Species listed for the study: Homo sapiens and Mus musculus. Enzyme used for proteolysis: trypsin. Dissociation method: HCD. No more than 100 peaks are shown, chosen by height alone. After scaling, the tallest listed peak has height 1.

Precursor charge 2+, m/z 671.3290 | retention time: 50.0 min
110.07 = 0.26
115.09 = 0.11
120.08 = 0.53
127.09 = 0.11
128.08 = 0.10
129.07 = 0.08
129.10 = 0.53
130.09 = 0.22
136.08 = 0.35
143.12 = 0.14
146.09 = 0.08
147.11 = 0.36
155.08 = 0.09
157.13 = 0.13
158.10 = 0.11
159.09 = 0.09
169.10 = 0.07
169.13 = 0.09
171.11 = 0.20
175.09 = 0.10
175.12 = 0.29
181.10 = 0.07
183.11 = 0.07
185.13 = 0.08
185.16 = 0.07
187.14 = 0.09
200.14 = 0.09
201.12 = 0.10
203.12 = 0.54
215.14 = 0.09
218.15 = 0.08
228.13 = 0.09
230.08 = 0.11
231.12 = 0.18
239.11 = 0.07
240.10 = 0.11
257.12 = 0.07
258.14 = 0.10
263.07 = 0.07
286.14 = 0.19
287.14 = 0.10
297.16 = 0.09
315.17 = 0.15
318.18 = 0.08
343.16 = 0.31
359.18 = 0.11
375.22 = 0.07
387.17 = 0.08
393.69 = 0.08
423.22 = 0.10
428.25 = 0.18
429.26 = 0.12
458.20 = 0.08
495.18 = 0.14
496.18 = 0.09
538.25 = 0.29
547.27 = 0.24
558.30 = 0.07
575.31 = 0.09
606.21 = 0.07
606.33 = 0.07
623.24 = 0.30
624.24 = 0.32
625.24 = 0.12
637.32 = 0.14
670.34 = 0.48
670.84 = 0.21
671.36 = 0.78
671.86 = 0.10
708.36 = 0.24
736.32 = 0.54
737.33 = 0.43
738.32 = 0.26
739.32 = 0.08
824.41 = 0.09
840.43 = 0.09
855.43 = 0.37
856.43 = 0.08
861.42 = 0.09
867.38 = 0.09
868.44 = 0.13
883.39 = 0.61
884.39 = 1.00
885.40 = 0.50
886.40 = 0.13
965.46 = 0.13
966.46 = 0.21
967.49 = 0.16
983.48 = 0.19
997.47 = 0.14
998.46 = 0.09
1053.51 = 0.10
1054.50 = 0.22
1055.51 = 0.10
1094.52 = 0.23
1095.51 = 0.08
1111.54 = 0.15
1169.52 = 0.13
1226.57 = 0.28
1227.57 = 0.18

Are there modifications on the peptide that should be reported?
No modifications to list.

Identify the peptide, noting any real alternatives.
MVQQFAVDFEK (99%)

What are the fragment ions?
203.12 -> a2 | 129.10 -> y1-18 | 120.08 -> F immonium | 855.43 -> y7 | 147.11 -> y1 | 538.25 -> y4 | 708.36 -> y6 | 547.27 -> y9-18(2+) | 1094.52 -> y9-17 | 130.09 -> y1-17 | 966.46 -> y8-17 | 286.14 -> int(AVD) | 983.48 -> y8 | 231.12 -> b2 | 1111.54 -> y9 | 637.32 -> y5 | 965.46 -> y8-18 | 359.18 -> b3 | 423.22 -> y3 | 258.14 -> y2-18 | 856.43 -> y7 isotope | 1095.51 -> y9-17 isotope | 318.18 -> int(FAV)